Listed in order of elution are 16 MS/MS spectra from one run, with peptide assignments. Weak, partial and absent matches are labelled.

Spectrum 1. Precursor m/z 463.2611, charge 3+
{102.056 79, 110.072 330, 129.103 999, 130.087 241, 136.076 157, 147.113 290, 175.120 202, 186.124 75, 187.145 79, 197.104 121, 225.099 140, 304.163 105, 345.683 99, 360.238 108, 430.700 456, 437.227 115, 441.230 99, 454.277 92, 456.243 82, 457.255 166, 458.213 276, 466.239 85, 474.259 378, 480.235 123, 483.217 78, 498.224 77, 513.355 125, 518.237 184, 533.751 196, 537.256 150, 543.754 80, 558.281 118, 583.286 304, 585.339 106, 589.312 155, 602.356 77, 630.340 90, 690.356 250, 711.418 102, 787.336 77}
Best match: ANK[+57.0215]ITITNDKGR [45%] / [+57.0215]-ANKITITNDKGR [25%]
Identified fragments, taking the likeliest candidate: 175.120 y1+ | 360.238 y3+ | 589.312 y5+ | 690.356 y6+ | 345.683 y6++ | 585.339 b5+ | 457.255 b8++

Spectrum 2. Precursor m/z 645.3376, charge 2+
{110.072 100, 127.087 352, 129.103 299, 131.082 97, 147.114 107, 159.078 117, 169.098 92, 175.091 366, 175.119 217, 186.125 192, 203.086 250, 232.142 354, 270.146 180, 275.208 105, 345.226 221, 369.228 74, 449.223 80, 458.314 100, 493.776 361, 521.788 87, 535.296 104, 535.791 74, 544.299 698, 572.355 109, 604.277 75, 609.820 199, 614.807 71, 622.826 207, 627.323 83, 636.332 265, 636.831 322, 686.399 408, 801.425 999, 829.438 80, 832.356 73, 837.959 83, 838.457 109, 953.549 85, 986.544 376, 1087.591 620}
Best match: AMTK[+57.0215]DNNLLGR [90%]
Monoisotopic mass: 1288.6558 Da
Precursor error: +3.8 ppm
Identified fragments: 175.119 y1+ | 232.142 y2+ | 345.226 y3+ | 458.314 y4+ | 572.355 y5+ | 686.399 y6+ | 801.425 y7+ | 986.544 y8+ | 493.776 y8++ | 1087.591 y9+ | 544.299 y9++ | 609.820 y10++ | 203.086 b2+ | 604.277 b5+ | 535.296 y9-H2O++ | 535.791 y9-NH3++ | 175.091 a2+ | 636.332 precursor-H2O++ | 636.831 precursor-NH3++

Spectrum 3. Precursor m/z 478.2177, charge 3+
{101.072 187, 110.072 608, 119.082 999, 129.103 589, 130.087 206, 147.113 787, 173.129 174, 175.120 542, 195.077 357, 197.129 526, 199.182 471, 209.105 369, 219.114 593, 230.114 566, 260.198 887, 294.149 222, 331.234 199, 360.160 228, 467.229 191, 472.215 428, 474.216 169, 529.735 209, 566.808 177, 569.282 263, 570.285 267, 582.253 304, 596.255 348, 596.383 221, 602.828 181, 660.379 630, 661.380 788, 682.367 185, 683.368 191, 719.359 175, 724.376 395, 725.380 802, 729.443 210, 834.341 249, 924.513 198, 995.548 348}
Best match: QIDEIDHDYER [99%]
Monoisotopic mass: 1431.6266 Da
Precursor error: +3.2 ppm
From protein: Receptor-interacting serine/threonine-protein kinase 1 (RIPK1, Q13546)
Position in protein: 611-621
Identified fragments: 175.120 y1+ | 467.229 y3+ | 582.253 y4+ | 360.160 y5++ | 834.341 y6+ | 474.216 y7++ | 596.255 y9++ | 529.735 y8-H2O++ | 101.072 a1+ | 472.215 precursor-H2O+++ | 110.072 immonium H

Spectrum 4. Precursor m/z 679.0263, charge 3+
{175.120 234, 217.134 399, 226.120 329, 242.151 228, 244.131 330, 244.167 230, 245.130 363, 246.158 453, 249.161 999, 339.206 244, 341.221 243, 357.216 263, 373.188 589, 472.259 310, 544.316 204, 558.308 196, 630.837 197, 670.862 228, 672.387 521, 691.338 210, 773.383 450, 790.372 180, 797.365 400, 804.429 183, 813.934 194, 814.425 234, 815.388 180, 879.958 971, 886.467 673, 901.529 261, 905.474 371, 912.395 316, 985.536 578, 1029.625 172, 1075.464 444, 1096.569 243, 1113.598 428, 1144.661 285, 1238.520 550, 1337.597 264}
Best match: YIDQEELN[+0.9840]KTKPIWTR [85%]
Monoisotopic mass: 2034.0422 Da
Precursor error: +7.3 ppm
Identified fragments: 175.120 y1+ | 672.387 y5+ | 901.529 y7+ | 1029.625 y8+ | 1144.661 y9+ | 879.958 y14++ | 558.308 y4-NH3+ | 813.934 y13-NH3++ | 249.161 a2+ | 357.216 internal-LN[+0.9840]K

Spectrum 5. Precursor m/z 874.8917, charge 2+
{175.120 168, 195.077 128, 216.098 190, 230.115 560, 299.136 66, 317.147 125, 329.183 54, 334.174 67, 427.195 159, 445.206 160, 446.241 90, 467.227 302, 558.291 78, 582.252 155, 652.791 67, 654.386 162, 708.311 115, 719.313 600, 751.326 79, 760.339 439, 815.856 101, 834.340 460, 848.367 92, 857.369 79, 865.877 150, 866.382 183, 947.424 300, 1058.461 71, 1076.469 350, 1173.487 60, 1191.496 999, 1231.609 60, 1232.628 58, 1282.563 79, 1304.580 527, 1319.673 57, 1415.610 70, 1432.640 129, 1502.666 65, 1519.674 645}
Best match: TQSQIDEIDHDYER [99%]
Monoisotopic mass: 1747.7649 Da
Precursor error: +2.2 ppm
From protein: Receptor-interacting serine/threonine-protein kinase 1 (RIPK1, Q13546)
Position in protein: 608-621
Identified fragments: 175.120 y1+ | 467.227 y3+ | 582.252 y4+ | 719.313 y5+ | 834.340 y6+ | 947.424 y7+ | 1076.469 y8+ | 1191.496 y9+ | 1304.580 y10+ | 652.791 y10++ | 1432.640 y11+ | 1519.674 y12+ | 760.339 y12++ | 230.115 b2+ | 317.147 b3+ | 445.206 b4+ | 558.291 b5+ | 1282.563 b11+ | 1058.461 y8-H2O+ | 1173.487 y9-H2O+ | 1415.610 y11-NH3+ | 708.311 y11-NH3++ | 815.856 y13-NH3++ | 299.136 b3-H2O+ | 427.195 b4-H2O+ | 866.382 precursor-NH3++ | 216.098 internal-QS | 329.183 internal-SQI

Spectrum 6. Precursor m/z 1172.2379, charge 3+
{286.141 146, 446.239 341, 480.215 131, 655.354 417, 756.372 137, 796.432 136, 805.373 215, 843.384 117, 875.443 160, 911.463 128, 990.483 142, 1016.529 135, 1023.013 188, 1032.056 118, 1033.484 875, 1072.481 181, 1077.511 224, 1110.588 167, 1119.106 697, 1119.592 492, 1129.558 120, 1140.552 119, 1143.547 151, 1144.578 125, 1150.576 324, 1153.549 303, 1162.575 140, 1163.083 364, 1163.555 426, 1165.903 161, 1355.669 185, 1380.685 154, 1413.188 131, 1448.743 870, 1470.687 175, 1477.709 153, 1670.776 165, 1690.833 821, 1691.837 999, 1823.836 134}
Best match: GIDFKEDGNILGHKLEYN[+0.9840]YNSHNVYIM[+15.9949]ADK [40%] / GIDFKEDGN[+0.9840]ILGHKLEYNYNSHNVYIM[+15.9949]ADK [15%]
Identified fragments, taking the likeliest candidate: 480.215 y4+ | 756.372 y6+ | 1470.687 y12+ | 1355.669 y23++ | 1413.188 y24++ | 1477.709 y25++ | 286.141 b3+ | 805.373 b7+ | 1023.013 b18++ | 1072.481 b10-NH3+ | 875.443 b16-NH3++

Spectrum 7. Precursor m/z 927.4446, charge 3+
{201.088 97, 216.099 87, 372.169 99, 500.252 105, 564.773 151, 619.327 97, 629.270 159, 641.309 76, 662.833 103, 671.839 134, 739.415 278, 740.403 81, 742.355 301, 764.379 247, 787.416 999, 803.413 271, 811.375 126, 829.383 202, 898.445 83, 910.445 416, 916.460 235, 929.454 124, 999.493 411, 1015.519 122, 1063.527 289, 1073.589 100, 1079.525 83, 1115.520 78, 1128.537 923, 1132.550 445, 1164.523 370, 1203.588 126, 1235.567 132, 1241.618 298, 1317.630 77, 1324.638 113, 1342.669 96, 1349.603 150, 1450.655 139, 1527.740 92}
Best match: no peptide assigned

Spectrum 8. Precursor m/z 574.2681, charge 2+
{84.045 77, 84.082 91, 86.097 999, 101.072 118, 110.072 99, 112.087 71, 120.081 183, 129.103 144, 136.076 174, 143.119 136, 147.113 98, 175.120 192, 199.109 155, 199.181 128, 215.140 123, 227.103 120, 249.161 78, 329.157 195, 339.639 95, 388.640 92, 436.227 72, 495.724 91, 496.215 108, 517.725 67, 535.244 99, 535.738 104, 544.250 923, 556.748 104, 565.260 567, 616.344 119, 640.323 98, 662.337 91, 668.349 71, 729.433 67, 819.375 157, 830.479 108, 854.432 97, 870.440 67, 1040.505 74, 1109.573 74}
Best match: LLQDFFNGR + a calcium ion in place of two protons (+37.947 Da) (site open) [30%]
Identified fragments: 175.120 y1+ | 640.323 y5+ | 517.725 y8++ | 329.157 y3-NH3+ | 388.640 y6-NH3++ | 199.181 a2+ | 565.260 precursor-H2O++ | 84.045 immonium Q-NH3 | 86.097 immonium L/I | 101.072 immonium Q | 112.087 immonium R-NH3 | 120.081 immonium F

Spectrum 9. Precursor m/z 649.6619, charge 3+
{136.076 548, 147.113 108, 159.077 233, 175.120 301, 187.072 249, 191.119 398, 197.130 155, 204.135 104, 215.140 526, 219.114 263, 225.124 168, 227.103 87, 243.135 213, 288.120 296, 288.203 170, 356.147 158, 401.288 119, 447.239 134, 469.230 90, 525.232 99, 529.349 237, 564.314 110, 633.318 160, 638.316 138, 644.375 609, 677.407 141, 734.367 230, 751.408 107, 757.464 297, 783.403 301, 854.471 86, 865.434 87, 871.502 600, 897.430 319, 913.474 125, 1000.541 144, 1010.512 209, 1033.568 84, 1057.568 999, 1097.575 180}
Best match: AFYPEEISSM[+15.9949]VLTK[+57.0215]MK [25%] / AFYPEEISSM[+15.9949]VLTKMK[+57.0215] [10%] / AFYPEEISSM[+15.9949]VLTKM[+57.0215]K [5%]
Identified fragments, taking the likeliest candidate: 147.113 y1+ | 564.314 y4+ | 677.407 y5+ | 1097.575 y9+ | 783.403 y13++ | 219.114 b2+ | 1033.568 y9-CH4SO+ | 751.408 y13-CH4SO++ | 191.119 a2+ | 356.147 internal-PEE | 469.230 internal-PEEI | 136.076 immonium Y

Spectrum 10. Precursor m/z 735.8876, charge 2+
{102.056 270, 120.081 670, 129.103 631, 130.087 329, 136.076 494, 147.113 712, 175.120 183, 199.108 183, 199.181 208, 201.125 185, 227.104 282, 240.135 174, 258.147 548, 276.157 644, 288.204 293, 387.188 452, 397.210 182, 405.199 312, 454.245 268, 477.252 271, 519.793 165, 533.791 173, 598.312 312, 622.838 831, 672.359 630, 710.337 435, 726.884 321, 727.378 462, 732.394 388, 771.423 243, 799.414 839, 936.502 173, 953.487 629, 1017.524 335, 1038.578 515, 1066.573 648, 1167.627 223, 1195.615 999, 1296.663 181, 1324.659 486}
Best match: PEARPTFPGIEEK [99%]
Monoisotopic mass: 1469.7514 Da
Precursor error: +6.3 ppm
From protein: Receptor-interacting serine/threonine-protein kinase 1 (RIPK1, Q13546)
Position in protein: 272-284
Identified fragments: 147.113 y1+ | 276.157 y2+ | 405.199 y3+ | 672.359 y6+ | 1017.524 y9+ | 622.838 y11++ | 227.104 b2+ | 454.245 b4+ | 799.414 b7+ | 953.487 b9+ | 477.252 b9++ | 1066.573 b10+ | 533.791 b10++ | 1195.615 b11+ | 598.312 b11++ | 1324.659 b12+ | 129.103 y1-H2O+ | 130.087 y1-NH3+ | 258.147 y2-H2O+ | 387.188 y3-H2O+ | 199.108 a2+ | 771.423 a7+ | 1038.578 a10+ | 1167.627 a11+ | 1296.663 a12+ | 726.884 precursor-H2O++ | 727.378 precursor-NH3++ | 397.210 internal-PGIE | 102.056 immonium E | 120.081 immonium F

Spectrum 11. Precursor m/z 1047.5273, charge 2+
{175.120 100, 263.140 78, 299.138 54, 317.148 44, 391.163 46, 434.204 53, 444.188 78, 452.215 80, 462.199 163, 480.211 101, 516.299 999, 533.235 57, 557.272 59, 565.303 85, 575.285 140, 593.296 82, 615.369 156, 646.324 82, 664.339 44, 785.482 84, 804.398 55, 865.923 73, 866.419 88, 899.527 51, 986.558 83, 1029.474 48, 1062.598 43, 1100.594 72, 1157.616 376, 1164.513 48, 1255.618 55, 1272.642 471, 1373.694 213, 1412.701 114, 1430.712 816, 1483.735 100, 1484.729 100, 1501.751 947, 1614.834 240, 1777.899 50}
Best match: ATGSYIAGTN[+0.9840]GNSNGLVPMLR [99%]
Monoisotopic mass: 2093.0212 Da
Precursor error: +9.0 ppm
From protein: Ribonucleoside-diphosphate reductase large subunit (RRM1, P23921)
Position in protein: 257-277
Identified fragments: 175.120 y1+ | 516.299 y4+ | 615.369 y5+ | 785.482 y7+ | 986.558 y9+ | 1100.594 y10+ | 1157.616 y11+ | 1272.642 y12+ | 1373.694 y13+ | 1430.712 y14+ | 1501.751 y15+ | 1614.834 y16+ | 1777.899 y17+ | 317.148 b4+ | 480.211 b5+ | 593.296 b6+ | 664.339 b7+ | 1255.618 y12-NH3+ | 1412.701 y14-H2O+ | 1483.735 y15-H2O+ | 1484.729 y15-NH3+ | 299.138 b4-H2O+ | 462.199 b5-H2O+ | 575.285 b6-H2O+ | 646.324 b7-H2O+ | 804.398 b9-H2O+ | 452.215 a5+ | 565.303 a6+

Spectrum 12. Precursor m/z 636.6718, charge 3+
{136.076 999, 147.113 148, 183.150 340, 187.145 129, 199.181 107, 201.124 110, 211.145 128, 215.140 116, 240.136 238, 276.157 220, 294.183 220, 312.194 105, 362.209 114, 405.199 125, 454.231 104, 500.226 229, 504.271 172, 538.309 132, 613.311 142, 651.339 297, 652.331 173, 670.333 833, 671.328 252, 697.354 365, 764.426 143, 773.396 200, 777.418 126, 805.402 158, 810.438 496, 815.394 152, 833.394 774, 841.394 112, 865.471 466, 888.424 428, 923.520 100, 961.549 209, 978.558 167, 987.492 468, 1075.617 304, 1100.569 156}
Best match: HSQFIGYPITLFVEKE [99%]
Monoisotopic mass: 1906.9829 Da
Precursor error: +5.6 ppm
From protein: Heat shock protein HSP 90-alpha (HSP90AA1, P07900)
Position in protein: 210-225
Identified fragments: 276.157 y2+ | 405.199 y3+ | 504.271 y4+ | 651.339 y5+ | 764.426 y6+ | 865.471 y7+ | 978.558 y8+ | 1075.617 y9+ | 538.309 y9++ | 500.226 b4+ | 613.311 b5+ | 670.333 b6+ | 833.394 b7+ | 652.331 b6-H2O+ | 815.394 b7-H2O+ | 805.402 a7+ | 183.150 internal-PI-CO | 187.145 internal-IT-CO | 211.145 internal-PI | 215.140 internal-IT | 294.183 internal-PIT-H2O | 312.194 internal-PIT | 362.209 internal-TLF | 136.076 immonium Y

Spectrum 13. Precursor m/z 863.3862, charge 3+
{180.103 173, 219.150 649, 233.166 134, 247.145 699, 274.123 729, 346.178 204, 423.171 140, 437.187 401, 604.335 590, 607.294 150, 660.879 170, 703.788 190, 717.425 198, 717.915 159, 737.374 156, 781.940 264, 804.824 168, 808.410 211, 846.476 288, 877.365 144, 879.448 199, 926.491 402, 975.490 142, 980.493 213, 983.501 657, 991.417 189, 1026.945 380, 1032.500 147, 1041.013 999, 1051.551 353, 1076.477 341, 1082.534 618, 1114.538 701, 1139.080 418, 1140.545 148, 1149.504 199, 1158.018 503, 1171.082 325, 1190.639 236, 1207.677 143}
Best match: LC[+57.0215]YVALDFEQEMATAASSSSLEK + a potassium ion in place of a proton (+37.956 Da) (site open) [40%]
Identified fragments: 737.374 y7+ | 808.410 y8+ | 879.448 y9+ | 980.493 y10+ | 877.365 y16++ | 991.417 y18++ | 1026.945 y19++ | 1076.477 y20++ | 1158.018 y21++ | 274.123 b2+ | 437.187 b3+ | 607.294 b5+ | 1149.504 y21-NH3++ | 423.171 internal-C[+57.0215]YV

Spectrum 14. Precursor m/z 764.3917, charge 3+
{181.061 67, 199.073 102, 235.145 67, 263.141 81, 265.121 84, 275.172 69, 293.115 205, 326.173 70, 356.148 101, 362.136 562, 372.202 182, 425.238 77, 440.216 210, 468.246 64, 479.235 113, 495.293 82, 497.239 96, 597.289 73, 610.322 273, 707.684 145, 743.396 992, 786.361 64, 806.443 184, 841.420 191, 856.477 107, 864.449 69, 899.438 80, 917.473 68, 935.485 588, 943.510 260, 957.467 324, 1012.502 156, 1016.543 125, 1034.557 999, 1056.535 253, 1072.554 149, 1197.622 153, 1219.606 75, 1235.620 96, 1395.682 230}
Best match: no reliable match

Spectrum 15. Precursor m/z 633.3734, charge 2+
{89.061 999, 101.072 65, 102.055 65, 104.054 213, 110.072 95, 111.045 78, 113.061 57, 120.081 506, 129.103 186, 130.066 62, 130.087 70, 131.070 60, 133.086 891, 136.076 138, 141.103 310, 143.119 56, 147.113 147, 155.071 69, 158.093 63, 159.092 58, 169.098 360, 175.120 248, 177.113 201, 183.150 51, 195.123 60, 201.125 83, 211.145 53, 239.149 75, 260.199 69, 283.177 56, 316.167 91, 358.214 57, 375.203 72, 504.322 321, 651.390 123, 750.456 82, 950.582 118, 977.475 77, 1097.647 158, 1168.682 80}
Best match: PAFSLVFPFLK [99%]
Monoisotopic mass: 1264.7220 Da
Precursor error: +8.1 ppm
From protein: Stalled ribosome sensor GCN1 (GCN1, Q92616)
Position in protein: 976-986
Identified fragments: 147.113 y1+ | 260.199 y2+ | 504.322 y4+ | 651.390 y5+ | 750.456 y6+ | 950.582 y8+ | 1097.647 y9+ | 1168.682 y10+ | 169.098 b2+ | 316.167 b3+ | 129.103 y1-H2O+ | 130.087 y1-NH3+ | 141.103 a2+ | 358.214 internal-PFL | 120.081 immonium F

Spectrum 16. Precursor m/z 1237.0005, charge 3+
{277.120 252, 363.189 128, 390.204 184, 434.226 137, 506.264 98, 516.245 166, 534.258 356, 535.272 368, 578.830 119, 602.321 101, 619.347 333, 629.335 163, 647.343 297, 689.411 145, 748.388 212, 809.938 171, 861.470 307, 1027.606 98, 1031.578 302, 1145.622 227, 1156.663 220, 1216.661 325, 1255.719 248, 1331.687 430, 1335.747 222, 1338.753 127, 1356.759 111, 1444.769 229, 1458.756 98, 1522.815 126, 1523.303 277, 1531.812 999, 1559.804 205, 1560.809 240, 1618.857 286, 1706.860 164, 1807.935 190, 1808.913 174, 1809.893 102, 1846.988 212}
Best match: not identified

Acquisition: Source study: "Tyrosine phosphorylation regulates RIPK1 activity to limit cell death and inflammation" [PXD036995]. The sample was prepared from Homo sapiens. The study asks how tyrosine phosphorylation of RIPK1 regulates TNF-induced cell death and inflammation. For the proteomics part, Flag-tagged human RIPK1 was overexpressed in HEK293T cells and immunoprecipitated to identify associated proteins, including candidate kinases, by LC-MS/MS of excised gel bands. Experimental condition: strain: HEK293T; material: cells; genotype: overexpression of Flag-tagged human RIPK1; treatment: anti-Flag pull-down of Flag-RIPK1; extract: anti-Flag immunoprecipitate, in-gel tryptic digest. Digestion: trypsin. Spectra from Orbitrap Fusion, fragmentation method HCD.